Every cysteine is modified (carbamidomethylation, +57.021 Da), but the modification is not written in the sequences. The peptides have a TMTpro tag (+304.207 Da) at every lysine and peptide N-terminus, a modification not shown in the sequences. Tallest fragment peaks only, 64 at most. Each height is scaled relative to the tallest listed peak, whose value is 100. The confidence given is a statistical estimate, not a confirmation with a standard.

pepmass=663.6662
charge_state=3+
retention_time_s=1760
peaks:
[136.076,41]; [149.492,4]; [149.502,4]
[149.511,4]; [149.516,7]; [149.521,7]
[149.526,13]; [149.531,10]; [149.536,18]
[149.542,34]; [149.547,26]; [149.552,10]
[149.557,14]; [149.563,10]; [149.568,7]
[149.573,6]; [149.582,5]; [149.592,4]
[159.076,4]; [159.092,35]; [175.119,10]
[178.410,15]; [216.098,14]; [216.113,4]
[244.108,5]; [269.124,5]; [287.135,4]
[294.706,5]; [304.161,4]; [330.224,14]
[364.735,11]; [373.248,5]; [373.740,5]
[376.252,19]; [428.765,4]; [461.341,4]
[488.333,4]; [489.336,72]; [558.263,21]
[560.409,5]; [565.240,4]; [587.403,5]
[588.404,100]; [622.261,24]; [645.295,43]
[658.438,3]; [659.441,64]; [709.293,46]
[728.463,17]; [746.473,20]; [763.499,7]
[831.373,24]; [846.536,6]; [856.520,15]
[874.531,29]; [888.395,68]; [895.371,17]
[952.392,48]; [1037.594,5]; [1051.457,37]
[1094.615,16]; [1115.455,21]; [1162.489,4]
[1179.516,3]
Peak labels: 136.076 is immonium Y | 159.076 is int(AS) | 159.092 is immonium W | 175.119 is y1 | 216.098 is int(SQ) | 216.113 is int(GW-CO) | 244.108 is int(GW) | 287.135 is y2-NH3 | 304.161 is y2 | 376.252 is b1 | 461.341 is a2 | 489.336 is b2 | 558.263 is y5-CH4SO | 560.409 is a3 | 565.240 is y4 | 588.404 is b3 | 622.261 is y5 | 645.295 is y6-CH4SO | 659.441 is b4 | 709.293 is y6 | 728.463 is b5-H2O | 746.473 is b5 | 831.373 is y7-CH4SO | 846.536 is a6 | 856.520 is b6-H2O | 874.531 is b6 | 888.395 is y8-CH4SO | 895.371 is y7 | 952.392 is y8 | 1037.594 is b7 | 1051.457 is y9-CH4SO | 1094.615 is b8 | 1115.455 is y9 | 1179.516 is y10-CH4SO
Call: ALVASQYGWSGNM(+15.99)ER (prob. 99%)
Modified residues: oxidation on M13
Formula: C80[13C]7H134N22[15N]2O27S
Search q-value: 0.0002
Measured neutral mass: 1987.977 Da
Specificity: one end was not made by the enzyme
Order not fixed by the main ion series: N12-M13

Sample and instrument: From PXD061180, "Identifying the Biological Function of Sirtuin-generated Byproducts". Taxon: Homo sapiens. Experimental condition: strain: HCT116; material: cell lysate; extract: soluble fraction after 48-58 °C heat gradient; multiplexed treatments: water control, O-acetyl-ADP-ribose, ADP-ribose, nicotinamide, NAD, AMP (1 mM each). The digesting enzyme was trypsin. MS/MS on Orbitrap Fusion Lumos, fragmentation by HCD.